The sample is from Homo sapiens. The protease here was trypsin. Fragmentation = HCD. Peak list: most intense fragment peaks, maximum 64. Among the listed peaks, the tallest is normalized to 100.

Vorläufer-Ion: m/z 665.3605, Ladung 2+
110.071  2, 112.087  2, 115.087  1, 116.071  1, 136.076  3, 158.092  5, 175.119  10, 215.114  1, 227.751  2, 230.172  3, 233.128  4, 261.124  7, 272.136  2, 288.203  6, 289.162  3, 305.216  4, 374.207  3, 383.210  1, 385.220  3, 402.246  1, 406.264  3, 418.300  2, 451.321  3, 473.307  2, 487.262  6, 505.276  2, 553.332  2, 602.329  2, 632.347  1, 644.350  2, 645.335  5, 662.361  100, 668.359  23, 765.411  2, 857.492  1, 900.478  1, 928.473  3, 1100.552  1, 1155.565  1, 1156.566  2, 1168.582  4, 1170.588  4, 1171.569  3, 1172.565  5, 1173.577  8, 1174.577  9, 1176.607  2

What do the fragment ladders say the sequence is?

The precursor ion at m/z 665.3605 carries charge 2+, so its neutral mass is 1328.706 Da.

From a start of water plus a proton (19.018), the y ions read from the C-terminal end:
y1 175.119: +156.101 = R
y? 289.162: +114.043 = a mass that would fit N, or G + G
y? 402.246: +113.084 = L/I
y? 662.361: +260.115 = maybe L/I + M(+15.99), or P + Y; order not shown
Step from the final y ion to the whole peptide (MH+): 667.35 = a stretch that the mass alone does not identify

b ladder (N-terminus first), start = proton (1.007):
b1 406.264: +405.257 = T with the terminal +304.21
b2 553.332: +147.068 = F
b3 668.359: +115.027 = D
b4 765.411: +97.052 = P
b5 928.473: +163.062 = Y

Combined: [TMTpro]-TFDPYL(114.043 Da)R. These steps give only the mass of each gap. L stands for leucine or isoleucine, which have the same mass.

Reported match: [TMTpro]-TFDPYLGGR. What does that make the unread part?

114.043: GG, 114.043 by calculation
The peptide's calculated mass is 1328.705 Da.

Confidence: 99%
Assigned peaks: immonium R-NH3 = 112.087, immonium Y = 136.076, y1-NH3 = 158.092, y1 = 175.119, y2-NH3 = 215.114, int(PY-CO) = 233.128, int(PY) = 261.124, y3-NH3 = 272.136, y3 = 289.162, cleaved tag = 305.216, int(PYL) = 374.207, y4-NH3 = 385.220, y4 = 402.246, b1 = 406.264, b2 = 553.332, y6-NH3 = 645.335, y6 = 662.361, b3 = 668.359, b4 = 765.411, a5 = 900.478, b5 = 928.473